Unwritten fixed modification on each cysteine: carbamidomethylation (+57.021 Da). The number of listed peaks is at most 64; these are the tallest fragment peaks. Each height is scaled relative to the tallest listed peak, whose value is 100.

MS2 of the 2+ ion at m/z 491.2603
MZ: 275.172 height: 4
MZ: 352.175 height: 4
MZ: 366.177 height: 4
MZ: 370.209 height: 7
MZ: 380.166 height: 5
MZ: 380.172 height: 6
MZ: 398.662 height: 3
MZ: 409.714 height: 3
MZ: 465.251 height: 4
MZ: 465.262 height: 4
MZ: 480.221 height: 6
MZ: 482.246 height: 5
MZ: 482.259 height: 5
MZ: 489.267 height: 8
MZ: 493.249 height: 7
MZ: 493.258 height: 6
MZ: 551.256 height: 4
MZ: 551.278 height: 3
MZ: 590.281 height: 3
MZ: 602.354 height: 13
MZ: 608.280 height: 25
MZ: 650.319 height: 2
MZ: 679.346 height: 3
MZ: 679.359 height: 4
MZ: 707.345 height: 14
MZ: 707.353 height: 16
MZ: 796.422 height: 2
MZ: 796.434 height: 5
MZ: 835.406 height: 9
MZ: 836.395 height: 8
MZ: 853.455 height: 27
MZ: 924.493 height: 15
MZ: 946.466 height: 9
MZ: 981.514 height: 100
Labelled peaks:
prec: 981.514
y8: 853.455
b7: 608.280
y9: 924.493
b8: 707.345
y5: 602.354
b9: 835.406
y4: 489.267
y6 2+: 370.209
b6: 493.249
y7: 796.434
prec-H2O 2+: 482.259
b5: 380.166
HLD internal: 366.177
y2: 275.172
a5: 352.175
Likeliest peptide: GAGGHLDVQK
Probability correct: 99%
Bond coverage: 9 of 9
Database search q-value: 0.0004
Precursor neutral mass: 980.506 Da
Residues whose order the peaks leave open: none

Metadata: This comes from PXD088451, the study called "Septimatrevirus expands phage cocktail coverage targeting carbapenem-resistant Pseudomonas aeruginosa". The protein sample was treated with trypsin for digestion. Mass spectrometer: timsTOF HT.